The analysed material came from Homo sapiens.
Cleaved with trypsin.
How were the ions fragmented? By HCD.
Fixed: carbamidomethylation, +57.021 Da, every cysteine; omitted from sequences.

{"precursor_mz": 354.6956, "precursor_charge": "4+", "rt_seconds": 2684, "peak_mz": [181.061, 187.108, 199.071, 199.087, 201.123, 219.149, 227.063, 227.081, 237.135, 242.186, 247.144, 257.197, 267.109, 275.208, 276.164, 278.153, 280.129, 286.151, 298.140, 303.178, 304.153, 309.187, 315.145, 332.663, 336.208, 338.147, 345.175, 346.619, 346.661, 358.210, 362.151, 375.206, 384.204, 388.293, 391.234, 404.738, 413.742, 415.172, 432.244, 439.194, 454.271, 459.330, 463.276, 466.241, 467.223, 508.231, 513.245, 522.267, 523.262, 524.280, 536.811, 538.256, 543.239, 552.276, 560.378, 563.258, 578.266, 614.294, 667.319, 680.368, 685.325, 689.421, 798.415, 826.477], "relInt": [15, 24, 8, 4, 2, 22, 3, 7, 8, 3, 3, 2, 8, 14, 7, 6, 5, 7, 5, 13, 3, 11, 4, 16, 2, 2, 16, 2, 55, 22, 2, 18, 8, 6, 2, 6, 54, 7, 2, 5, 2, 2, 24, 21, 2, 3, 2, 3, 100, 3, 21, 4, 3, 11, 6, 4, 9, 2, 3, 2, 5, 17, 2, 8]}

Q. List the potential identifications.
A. EDVFVHQ[+0.9840]TAIKK
Match probability: 99%

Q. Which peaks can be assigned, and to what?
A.
y2-H2O: 257.197
y2: 275.208
y7(3+): 276.164
y8(3+): 309.187
y6-H2O(2+): 336.208
y9(3+): 358.210
internal FVH: 384.204
y3: 388.293
y10(3+): 391.234
y7-H2O(2+): 404.738
y7(2+): 413.742
internal HQ[+0.9840]TA: 439.194
y8-H2O(2+): 454.271
y4: 459.330
y8(2+): 463.276
internal VHQ[+0.9840]T: 467.223
internal FVHQ[+0.9840]: 513.245
y9(2+): 536.811
y5: 560.378
y6: 689.421
y7: 826.477